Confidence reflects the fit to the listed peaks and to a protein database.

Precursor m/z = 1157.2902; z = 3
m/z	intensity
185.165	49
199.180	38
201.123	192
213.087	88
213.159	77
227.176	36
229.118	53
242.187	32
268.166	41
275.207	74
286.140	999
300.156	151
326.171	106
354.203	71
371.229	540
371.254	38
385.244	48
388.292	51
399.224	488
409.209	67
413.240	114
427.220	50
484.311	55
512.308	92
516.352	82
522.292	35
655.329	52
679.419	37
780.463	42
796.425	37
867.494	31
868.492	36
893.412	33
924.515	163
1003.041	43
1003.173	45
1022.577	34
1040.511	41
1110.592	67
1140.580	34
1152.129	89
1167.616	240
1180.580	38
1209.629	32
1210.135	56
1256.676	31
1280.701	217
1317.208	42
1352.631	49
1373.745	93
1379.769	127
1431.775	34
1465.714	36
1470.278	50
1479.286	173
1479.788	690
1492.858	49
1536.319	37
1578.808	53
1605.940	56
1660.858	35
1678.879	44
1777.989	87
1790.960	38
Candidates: {"VADIIPDLTIDN(+0.98)GPEKGDLLVLGWGSTYGAIKK": 0.70}
Neutral mass: 3468.849 Da
Ions assigned:
ion	m/z
b3	286.140
y28^2+	1479.788
a4	371.229
b4	399.224
y11	1167.616
y12	1280.701
int DI-CO	201.123
y9	924.515
int ADI	300.156
y13	1379.769
int ADII	413.240
int IPD	326.171
y26^2+	1373.745
b5	512.308
b22^2+	1152.129
int PD	213.087
y17	1777.989
y5	516.352
int LV	213.159
y2	275.207
y10	1110.592
y15	1605.940
y23^2+	1210.135
a5	484.311
int DI	229.118
int PDLTID	655.329
y3	388.292
int PDLT	427.220
y14	1492.858
int LV-CO	185.165
y7	780.463
y25^2+	1317.208
int II-CO	199.180
y29^2+	1536.319
y6	679.419
int II	227.176
int IK	242.187
y8	867.494

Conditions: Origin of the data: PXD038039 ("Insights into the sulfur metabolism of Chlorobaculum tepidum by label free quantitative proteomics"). This one is from Chlorobaculum tepidum TLS. Lysis in S-TRAP buffer, TCEP/IAA, S-TRAP digestion, C18 desalting; nanoLC (C18, 45 min gradient for globules, 180 min for cells) on Orbitrap Fusion Lumos, DDA, HCD. Sample details: material: whole cell lysate; time: 40 hours post incubation. Peptides were generated by digestion with trypsin. Fragmented by HCD.